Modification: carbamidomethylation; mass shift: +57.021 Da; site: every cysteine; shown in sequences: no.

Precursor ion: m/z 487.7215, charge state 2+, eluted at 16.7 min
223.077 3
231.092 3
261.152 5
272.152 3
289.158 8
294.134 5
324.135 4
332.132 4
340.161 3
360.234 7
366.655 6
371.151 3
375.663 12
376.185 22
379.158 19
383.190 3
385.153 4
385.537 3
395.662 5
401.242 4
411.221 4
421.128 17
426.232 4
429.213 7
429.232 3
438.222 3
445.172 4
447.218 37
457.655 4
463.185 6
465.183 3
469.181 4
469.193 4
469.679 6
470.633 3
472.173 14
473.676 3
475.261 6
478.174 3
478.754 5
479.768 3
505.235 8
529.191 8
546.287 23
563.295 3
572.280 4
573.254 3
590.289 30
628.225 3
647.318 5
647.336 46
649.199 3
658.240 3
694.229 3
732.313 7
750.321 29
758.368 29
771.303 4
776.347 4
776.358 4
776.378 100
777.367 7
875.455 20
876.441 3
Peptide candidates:
#1 (pyro)-QICDDRGK (prob. 99%)
Mass error: -0.3 ppm; Share of listed intensity explained: 18%; Bond coverage: 5 of 7; Order taken from the database: Q1-I2, G7-K8
Marked peaks: y3 = 360.234 | y4 = 475.261 | y5 = 590.289 | y6 = 750.321 | y6^2+ = 375.663 | b3 = 385.153 | b6 = 771.303 | y5-18 = 572.280 | y6-18 = 732.313 | y6-18^2+ = 366.655

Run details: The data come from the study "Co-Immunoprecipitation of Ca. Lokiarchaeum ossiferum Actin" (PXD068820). The sample derives from Candidatus Lokiarchaeum ossiferum. Sample conditions: material: formaldehyde-crosslinked cell lysate; treatment: anti-Lokiactin antibody pull-down; extract: immunoprecipitation, on-bead digest. Proteolysis: trypsin. Measured on timsTOF HT.